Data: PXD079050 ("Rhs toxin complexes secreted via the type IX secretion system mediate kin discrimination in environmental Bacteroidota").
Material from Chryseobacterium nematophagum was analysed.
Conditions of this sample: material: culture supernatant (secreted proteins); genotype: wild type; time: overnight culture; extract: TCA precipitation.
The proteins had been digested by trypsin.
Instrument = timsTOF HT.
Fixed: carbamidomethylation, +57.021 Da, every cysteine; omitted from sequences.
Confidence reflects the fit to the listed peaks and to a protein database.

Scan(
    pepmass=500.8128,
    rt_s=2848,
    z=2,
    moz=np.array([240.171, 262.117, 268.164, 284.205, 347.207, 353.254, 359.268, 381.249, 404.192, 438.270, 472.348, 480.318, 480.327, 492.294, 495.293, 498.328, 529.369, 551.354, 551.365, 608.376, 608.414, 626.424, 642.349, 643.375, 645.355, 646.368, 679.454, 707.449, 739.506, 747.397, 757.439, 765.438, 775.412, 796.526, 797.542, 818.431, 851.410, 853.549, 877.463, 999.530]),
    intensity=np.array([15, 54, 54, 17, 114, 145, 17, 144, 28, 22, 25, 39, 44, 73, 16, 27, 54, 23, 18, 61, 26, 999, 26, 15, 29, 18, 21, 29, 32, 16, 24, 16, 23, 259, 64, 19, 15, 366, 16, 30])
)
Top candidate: FGGLPGLIVK
Est. probability: 0.99
Alternative assignments: none found
PTMs: none
Theoretical neutral mass: 999.6117 Da
Share of listed intensity explained: 70%
Cleavages seen: 7 of 9
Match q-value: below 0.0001
Order not shown by the fragments: I8-K10
Peak identities: y3 (359.268); y4 (472.348); y5 (529.369); y6 (626.424); y7 (739.506); y8 (796.526); y9 (853.549); b3 (262.117); precursor-NH3++ (492.294); internal-GLP (268.164); internal-LPGL (381.249); internal-PGLIV (480.318)